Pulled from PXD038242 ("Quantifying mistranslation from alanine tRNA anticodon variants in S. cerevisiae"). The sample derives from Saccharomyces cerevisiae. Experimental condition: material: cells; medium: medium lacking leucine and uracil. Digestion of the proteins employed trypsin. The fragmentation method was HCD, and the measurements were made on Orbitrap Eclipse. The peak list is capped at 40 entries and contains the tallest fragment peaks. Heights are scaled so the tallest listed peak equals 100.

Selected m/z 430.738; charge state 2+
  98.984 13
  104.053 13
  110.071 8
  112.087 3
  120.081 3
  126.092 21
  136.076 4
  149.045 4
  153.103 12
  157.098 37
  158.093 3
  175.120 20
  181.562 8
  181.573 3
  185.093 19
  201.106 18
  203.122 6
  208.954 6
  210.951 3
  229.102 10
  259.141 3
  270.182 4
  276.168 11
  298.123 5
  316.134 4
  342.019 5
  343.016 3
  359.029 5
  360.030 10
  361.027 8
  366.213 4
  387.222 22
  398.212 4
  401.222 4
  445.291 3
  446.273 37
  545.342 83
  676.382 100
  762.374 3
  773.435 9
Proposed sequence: SPMVK[+42.0106]TR
Assignment confidence: very high, 99%
Formula: C36H65N11O11S | Calculated monoisotopic mass: 859.4586 Da | Backbone bonds with an ion: 6 of 6 | Source protein: Outer spore wall assembly protein SHE10 (SHE10, P53075) | Location: 117-123 | Organism: Saccharomyces cerevisiae | Neutral mass: 859.461 Da | Stretches of unproven order: none
What each peak is: 104.053 [imm(M)]; 112.087 [imm(R-NH3)]; 126.092 [imm(K(ac)-NH3)]; 157.098 [a2]; 158.093 [y1-NH3]; 175.120 [y1]; 185.093 [b2]; 201.106 [internal-PM-CO]; 229.102 [internal-PM]; 259.141 [y2-NH3]; 270.182 [internal-VK[+42.0106]]; 276.168 [y2]; 298.123 [b3-H2O]; 316.134 [b3]; 387.222 [y6^2+]; 401.222 [internal-MVK[+42.0106]]; 446.273 [y3]; 545.342 [y4]; 676.382 [y5]; 773.435 [y6]